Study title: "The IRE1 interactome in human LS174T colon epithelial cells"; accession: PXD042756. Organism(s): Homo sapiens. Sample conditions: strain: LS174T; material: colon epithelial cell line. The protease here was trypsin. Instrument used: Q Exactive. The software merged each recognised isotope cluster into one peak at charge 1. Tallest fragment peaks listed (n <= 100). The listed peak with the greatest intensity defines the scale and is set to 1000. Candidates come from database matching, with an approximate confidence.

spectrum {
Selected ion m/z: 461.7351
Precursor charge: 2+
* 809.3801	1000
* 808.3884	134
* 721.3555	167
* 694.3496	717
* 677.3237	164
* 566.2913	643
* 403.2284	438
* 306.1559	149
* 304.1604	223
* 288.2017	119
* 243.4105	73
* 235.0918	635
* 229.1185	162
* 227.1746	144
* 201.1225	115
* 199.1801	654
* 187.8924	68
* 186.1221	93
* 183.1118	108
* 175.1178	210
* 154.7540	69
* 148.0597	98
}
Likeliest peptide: LDQYVER
Assignment confidence: 0.99
Elemental formula: C40H63N11O14 | Calculated mass: 921.4556 Da | Share of listed intensity explained: 59% | Bond coverage: 6 of 6 | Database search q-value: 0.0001 | Source protein: Endoplasmin (HSP90B1, P14625) | Position in protein: 524-530 | Organism: Homo sapiens | Measured neutral mass: 921.456 Da | Peptide ends: one end was not made by the enzyme
Fragment annotation:
* 175.1178 = y_1
* 304.1604 = y_2
* 403.2284 = y_3
* 566.2913 = y_4
* 694.3496 = y_5
* 809.3801 = y_6
* 229.1185 = b_2
* 677.3237 = y_5-NH3
* 201.1225 = a_2